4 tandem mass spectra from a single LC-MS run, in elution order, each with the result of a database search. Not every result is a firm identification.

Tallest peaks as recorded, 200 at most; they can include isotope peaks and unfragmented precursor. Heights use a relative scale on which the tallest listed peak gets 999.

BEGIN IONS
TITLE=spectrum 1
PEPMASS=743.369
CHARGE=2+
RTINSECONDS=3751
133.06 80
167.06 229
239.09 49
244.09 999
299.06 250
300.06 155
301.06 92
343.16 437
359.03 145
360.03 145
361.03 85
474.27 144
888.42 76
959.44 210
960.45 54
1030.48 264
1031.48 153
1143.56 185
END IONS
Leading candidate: DQVLAANNAN[+0.9840]GQAAK, likely; alternatively DQVLAAN[+0.9840]NANGQAAK, unlikely; alternatively DQVLAANN[+0.9840]ANGQAAK, unlikely
What each peak is for the first candidate:
mz,ion
474.27,y5+
888.42,y9+
959.44,y10+
1030.48,y11+
1143.56,y12+
244.09,b2+
343.16,b3+
1031.48,y11+ isotope

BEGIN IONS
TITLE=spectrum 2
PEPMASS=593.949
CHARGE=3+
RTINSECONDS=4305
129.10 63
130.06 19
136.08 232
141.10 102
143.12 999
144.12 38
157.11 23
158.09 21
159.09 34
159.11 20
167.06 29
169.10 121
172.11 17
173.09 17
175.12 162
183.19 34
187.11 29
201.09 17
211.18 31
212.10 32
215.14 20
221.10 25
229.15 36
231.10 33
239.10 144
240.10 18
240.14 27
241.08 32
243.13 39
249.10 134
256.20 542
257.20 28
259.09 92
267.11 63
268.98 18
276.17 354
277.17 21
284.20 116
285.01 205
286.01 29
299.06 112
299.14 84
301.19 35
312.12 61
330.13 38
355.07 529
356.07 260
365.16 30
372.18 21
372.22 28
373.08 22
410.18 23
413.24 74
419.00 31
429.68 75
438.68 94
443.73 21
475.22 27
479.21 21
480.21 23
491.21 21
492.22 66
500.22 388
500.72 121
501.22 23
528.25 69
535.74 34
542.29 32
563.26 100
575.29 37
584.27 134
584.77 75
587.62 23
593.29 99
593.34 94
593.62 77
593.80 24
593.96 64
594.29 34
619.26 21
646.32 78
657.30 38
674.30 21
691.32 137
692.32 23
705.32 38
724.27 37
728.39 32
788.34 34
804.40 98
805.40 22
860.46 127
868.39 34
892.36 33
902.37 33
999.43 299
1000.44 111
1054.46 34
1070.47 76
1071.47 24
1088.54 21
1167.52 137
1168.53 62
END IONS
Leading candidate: [+57.0215]-IIEEAPAPNMEHDTR, likely
What each peak is:
mz,ion
175.12,y1+
276.17,y2+
528.25,y4+
657.30,y5+
788.34,y6+
902.37,y7+
999.43,y8+
500.22,y8++
1070.47,y9+
535.74,y9++
1167.52,y10+
584.27,y10++
284.20,b2+
413.24,b3+
542.29,b4+
157.11,y1-H2O+
158.09,y1-NH3+
491.21,y8-H2O++
860.46,b8-H2O+
143.12,a1+
256.20,a2+
141.10,int AP-CO
169.10,int AP
173.09,int EA-CO
201.09,int EA
212.10,int PN
215.14,int IE-CO
231.10,int EE-CO
240.14,int APA
241.08,int EE-H2O
243.13,int IE
249.10,int EH-H2O
259.09,int EE
267.11,int EH
312.12,int EEA-H2O
330.13,int EEA
372.18,int IEE
144.12,a1+ isotope
257.20,a2+ isotope
277.17,y2+ isotope
500.72,y8++ isotope
501.22,y8++ 2nd isotope
584.77,y10++ isotope
1000.44,y8+ isotope
1071.47,y9+ isotope
1168.53,y10+ isotope

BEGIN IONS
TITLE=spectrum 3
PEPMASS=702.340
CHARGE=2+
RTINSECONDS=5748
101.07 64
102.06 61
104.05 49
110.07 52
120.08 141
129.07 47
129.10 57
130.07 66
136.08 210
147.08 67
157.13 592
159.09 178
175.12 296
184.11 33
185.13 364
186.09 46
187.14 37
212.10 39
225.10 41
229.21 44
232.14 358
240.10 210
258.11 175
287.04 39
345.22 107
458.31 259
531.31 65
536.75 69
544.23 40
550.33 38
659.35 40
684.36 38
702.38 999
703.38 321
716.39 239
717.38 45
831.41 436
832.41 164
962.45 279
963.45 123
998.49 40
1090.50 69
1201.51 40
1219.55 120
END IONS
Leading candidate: AIEQMN[+0.9840]GQWLGR, confident
Backbone bonds with an ion: 8 of 11
What each peak is:
mz,ion
175.12,y1+
232.14,y2+
345.22,y3+
531.31,y4+
716.39,y6+
831.41,y7+
962.45,y8+
1219.55,y10+
185.13,b2+
157.13,a2+
186.09,int GQ
240.10,int EQ-H2O
258.11,int EQ
101.07,imm. Q
102.06,imm. E
104.05,imm. M
159.09,imm. W
832.41,y7+ isotope
963.45,y8+ isotope

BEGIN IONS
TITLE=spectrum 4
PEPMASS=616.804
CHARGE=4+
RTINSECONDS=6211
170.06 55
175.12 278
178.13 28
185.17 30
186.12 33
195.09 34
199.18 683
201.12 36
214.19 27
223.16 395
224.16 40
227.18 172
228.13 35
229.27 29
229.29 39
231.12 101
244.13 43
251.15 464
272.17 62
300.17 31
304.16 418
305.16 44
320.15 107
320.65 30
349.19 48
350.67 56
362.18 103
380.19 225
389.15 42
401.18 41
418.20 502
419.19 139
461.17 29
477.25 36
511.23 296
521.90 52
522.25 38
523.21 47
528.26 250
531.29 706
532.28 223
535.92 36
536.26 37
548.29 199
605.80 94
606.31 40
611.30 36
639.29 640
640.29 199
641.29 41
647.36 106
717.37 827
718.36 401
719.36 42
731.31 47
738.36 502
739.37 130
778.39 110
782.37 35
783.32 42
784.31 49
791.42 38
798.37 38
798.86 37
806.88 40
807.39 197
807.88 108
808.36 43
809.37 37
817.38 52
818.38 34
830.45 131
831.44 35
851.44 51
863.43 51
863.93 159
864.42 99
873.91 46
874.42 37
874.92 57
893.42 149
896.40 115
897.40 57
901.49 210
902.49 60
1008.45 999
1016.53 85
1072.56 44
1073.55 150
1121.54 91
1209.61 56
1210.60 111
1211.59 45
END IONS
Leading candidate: HIEMQVLC[+57.0215]DKHGN[+0.9840]ALWLNER, likely; alternatively HIEMQVLC[+57.0215]DKHGNALWLNER with an M+1 precursor, unlikely
What each peak is for the first candidate:
mz,ion
175.12,y1+
304.16,y2+
418.20,y3+
531.29,y4+
717.37,y5+
830.45,y6+
901.49,y7+
1073.55,y9+
1210.60,y10+
605.80,y10++
863.93,y14++
251.15,b2+
380.19,b3+
511.23,b4+
639.29,b5+
320.15,b5++
738.36,b6+
851.44,b7+
782.37,b13++
521.90,b13+++
401.18,y3-NH3+
350.67,y5-NH3++
528.26,y9-H2O++
798.37,y13-H2O++
362.18,b3-H2O+
223.16,a2+
611.30,a5+
195.09,int HG
228.13,int QV
244.13,int DK
272.17,int LW-CO
300.17,int LW
389.15,int EMQ
224.16,a2+ isotope
305.16,y2+ isotope
320.65,b5++ isotope
640.29,b5+ isotope
641.29,b5+ 2nd isotope
739.37,b6+ isotope
798.86,y13-H2O++ isotope
864.42,y14++ isotope
902.49,y7+ isotope

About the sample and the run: The sample comes from Caenorhabditis elegans. Conditions of this sample: material: whole animals, neuronal proteins labelled by TurboID; genotype: pan-neuronal pkc-1(A160E) gain of function; pan-neuronal TurboID; time: young adult; extract: streptavidin-enriched proteins, total peptides. The proteins were cleaved with trypsin. Instrument used: Q Exactive HF. Fragmentation used: HCD.